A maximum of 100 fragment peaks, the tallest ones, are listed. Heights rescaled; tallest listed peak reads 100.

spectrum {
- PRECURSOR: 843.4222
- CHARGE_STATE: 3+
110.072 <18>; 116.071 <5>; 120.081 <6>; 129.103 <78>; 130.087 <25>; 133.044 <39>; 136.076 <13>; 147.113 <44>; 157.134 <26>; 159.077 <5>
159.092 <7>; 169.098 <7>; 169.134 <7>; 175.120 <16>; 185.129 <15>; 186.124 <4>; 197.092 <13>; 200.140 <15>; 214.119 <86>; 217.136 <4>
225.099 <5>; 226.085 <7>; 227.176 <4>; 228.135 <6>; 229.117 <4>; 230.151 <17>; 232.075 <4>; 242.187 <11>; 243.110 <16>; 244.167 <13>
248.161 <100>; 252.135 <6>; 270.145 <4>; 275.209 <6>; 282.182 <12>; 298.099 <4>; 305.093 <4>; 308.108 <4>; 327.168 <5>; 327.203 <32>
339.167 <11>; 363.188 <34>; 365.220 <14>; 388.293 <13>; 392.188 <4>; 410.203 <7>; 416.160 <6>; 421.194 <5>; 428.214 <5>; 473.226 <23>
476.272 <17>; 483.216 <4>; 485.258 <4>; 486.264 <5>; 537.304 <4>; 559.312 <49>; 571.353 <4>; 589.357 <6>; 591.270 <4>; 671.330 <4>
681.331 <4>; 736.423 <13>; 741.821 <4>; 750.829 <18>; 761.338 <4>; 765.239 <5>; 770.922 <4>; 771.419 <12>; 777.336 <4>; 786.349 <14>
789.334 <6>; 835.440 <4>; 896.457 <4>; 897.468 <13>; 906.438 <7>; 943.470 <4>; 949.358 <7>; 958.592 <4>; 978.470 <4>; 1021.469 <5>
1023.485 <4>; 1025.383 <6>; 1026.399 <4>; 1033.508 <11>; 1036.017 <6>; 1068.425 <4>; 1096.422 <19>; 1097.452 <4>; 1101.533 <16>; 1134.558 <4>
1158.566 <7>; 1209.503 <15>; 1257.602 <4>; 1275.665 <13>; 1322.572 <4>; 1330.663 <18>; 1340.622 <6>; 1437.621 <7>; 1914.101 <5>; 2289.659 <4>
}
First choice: VNLMDASGAEHKAEDDTATAILKK (0.90)
Modifications: none
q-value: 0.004
Protein: Cell division control protein Cdc48 (NCU00018, U9W4Q2)
Protein positions: 16-39
Residues whose order the peaks leave open: V1-N2, D5-A9, H11-K12, A13-I21
Ion assignments: b2 at 214.119, y1-H2O at 129.103, y1 at 147.113, b3 at 327.203, y1-NH3 at 130.087, H immonium at 110.072, y21 2+ at 1101.533, y12 at 1275.665, b2-NH3 at 197.092, y3 at 388.293, y2 at 275.209, y20 2+ at 1036.017, a2 at 186.124, y15 2+ at 835.440, y14 2+ at 770.922

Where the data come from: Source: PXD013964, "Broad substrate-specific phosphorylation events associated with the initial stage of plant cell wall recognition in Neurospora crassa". Taxonomy: Neurospora crassa. Sample conditions: strain: FGSC 2489; genotype: wild type; medium: Vogel's salts, pre-grown on 2% sucrose; treatment: cellobiose; dose: 0.5%; time: 2 minute. The sample was digested using trypsin. The measurements were made on Q Exactive.